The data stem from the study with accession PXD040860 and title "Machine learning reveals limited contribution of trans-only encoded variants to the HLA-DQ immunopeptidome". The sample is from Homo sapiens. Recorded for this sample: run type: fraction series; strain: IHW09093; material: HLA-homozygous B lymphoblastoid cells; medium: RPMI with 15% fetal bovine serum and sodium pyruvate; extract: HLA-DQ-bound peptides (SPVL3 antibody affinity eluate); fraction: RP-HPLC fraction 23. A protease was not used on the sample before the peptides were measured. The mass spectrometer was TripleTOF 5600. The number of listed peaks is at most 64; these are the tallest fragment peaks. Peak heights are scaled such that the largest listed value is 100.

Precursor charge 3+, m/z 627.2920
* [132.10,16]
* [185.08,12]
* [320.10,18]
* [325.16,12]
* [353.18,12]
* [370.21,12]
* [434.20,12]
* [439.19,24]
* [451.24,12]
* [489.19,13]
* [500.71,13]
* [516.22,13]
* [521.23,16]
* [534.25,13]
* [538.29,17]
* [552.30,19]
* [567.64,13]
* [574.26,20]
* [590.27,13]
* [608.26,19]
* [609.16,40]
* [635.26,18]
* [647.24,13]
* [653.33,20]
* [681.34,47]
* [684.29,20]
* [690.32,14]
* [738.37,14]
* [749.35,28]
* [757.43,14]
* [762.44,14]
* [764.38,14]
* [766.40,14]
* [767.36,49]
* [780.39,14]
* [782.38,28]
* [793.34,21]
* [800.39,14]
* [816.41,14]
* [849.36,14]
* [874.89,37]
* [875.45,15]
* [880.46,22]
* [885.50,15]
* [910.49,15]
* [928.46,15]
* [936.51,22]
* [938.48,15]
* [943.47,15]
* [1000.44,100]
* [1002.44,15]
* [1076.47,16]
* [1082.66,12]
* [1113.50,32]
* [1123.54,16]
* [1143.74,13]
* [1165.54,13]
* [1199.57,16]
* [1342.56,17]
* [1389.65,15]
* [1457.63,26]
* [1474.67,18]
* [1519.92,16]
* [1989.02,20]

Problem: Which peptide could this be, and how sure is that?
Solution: TRFFETCDLDNDKYI, probability 99%

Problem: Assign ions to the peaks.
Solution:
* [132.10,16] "?"
* [185.08,12] "?"
* [320.10,18] "internal TCD"
* [325.16,12] "?"
* [353.18,12] "?"
* [370.21,12] "?"
* [434.20,12] "b7-H2O++"
* [439.19,24] "?"
* [451.24,12] "?"
* [489.19,13] "?"
* [500.71,13] "b8++"
* [516.22,13] "?"
* [521.23,16] "?"
* [534.25,13] "?"
* [538.29,17] "y4"
* [552.30,19] "b4"
* [567.64,13] "?"
* [574.26,20] "?"
* [590.27,13] "?"
* [608.26,19] "?"
* [609.16,40] "?"
* [635.26,18] "?"
* [647.24,13] "?"
* [653.33,20] "?"
* [681.34,47] "b5"
* [684.29,20] "?"
* [690.32,14] "?"
* [738.37,14] "?"
* [749.35,28] "y6-H2O"
* [757.43,14] "?"
* [762.44,14] "?"
* [764.38,14] "b6-H2O"
* [766.40,14] "?"
* [767.36,49] "y6"
* [780.39,14] "?"
* [782.38,28] "b6"
* [793.34,21] "b13++"
* [800.39,14] "?"
* [816.41,14] "?"
* [849.36,14] "?"
* [874.89,37] "b14++"
* [875.45,15] "?"
* [880.46,22] "?"
* [885.50,15] "?"
* [910.49,15] "?"
* [928.46,15] "?"
* [936.51,22] "?"
* [938.48,15] "?"
* [943.47,15] "?"
* [1000.44,100] "b8"
* [1002.44,15] "?"
* [1076.47,16] "?"
* [1082.66,12] "?"
* [1113.50,32] "b9"
* [1123.54,16] "?"
* [1143.74,13] "?"
* [1165.54,13] "?"
* [1199.57,16] "?"
* [1342.56,17] "b11"
* [1389.65,15] "?"
* [1457.63,26] "b12"
* [1474.67,18] "?"
* [1519.92,16] "?"
* [1989.02,20] "?"

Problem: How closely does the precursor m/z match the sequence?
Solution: Compared with the calculated m/z (627.2892), the error amounts to +4.4 ppm.